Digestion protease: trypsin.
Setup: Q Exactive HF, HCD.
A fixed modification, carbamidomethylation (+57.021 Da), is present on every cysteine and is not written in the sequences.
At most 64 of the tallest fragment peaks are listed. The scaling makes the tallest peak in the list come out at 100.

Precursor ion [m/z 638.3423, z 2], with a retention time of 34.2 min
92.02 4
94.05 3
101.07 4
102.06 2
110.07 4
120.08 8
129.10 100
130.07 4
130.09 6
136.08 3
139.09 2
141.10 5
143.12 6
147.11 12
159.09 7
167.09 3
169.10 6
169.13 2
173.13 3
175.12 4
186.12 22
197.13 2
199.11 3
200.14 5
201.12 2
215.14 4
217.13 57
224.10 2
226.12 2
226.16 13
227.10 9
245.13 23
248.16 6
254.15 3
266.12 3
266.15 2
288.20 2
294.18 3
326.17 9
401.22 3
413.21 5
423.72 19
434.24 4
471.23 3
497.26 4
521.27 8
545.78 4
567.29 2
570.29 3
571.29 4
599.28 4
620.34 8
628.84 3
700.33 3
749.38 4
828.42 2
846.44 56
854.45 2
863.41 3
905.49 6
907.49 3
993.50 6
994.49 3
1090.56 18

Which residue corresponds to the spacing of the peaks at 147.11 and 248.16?
Between the peaks lies a gap of 101.05, matching threonine (T), for which the residue mass is 101.05.

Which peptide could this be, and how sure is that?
{"GKPFPEVSWTK": "near certain, 99%"}

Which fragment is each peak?
- y1, 147.11
- y2, 248.16
- y3, 434.24
- y4, 521.27
- y5, 620.34
- y6, 749.38
- y7, 846.44
- y7 2+, 423.72
- y8, 993.50
- y8 2+, 497.26
- y9, 1090.56
- y9 2+, 545.78
- b2, 186.12
- y1-H2O, 129.10
- y1-NH3, 130.09
- y7-H2O, 828.42
- b2-NH3, 169.10
- b3-NH3, 266.15
- int PEV, 326.17
- int PFPE, 471.23
- int PFPEV, 570.29
- int PEVSWT, 700.33
- imm(E), 102.06
- imm(F), 120.08
- imm(W), 159.09

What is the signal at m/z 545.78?
m/z 545.78 = y9 2+; the last 9 residues (PFPEVSWTK), charge 2+.

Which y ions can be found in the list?
y1, y2, y3, y4, y5, y6, y7, y8 and y9.

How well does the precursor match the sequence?
Theoretical m/z = 638.3402, thus error = +3.2 ppm.

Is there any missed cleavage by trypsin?
Zero.